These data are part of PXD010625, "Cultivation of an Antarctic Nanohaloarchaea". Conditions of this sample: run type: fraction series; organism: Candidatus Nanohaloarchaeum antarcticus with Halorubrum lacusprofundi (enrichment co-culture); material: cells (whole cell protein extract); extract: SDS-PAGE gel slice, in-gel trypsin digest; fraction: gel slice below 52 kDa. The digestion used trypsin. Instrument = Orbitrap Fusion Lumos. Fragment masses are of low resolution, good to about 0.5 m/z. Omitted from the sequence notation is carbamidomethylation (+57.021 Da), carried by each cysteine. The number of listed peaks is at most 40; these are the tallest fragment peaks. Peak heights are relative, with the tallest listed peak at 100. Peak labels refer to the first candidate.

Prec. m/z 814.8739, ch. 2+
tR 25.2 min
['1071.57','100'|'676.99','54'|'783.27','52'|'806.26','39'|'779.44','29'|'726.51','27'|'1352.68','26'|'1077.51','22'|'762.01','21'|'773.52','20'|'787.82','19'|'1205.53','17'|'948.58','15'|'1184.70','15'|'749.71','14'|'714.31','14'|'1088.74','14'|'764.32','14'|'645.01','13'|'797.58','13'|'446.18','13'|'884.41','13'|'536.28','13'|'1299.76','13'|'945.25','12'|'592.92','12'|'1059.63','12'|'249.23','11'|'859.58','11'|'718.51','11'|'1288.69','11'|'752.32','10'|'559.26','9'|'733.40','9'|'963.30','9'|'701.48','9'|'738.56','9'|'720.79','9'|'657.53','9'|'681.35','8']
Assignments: 657.53 [y(7)+] | 714.31 [y(8)+ +G] | 948.58 [y(10)+ +M[+15.9949]S] | 1077.51 [y(11)+ +E] | 1205.53 [y(12)+ +Q] | 1352.68 [y(13)+ +F] | 676.99 [y(13)++] | 681.35 [b(5)+] | 446.18 [y(5)-NH3+] | 249.23 [a(2)+] | 806.26 [precursor-H2O++]
ID: YIFQEM[+15.9949]SGHGGTTGK
Confidence in the match: 99%
Modifications: oxidation on M6; Elemental formula: C70H105N19O24S; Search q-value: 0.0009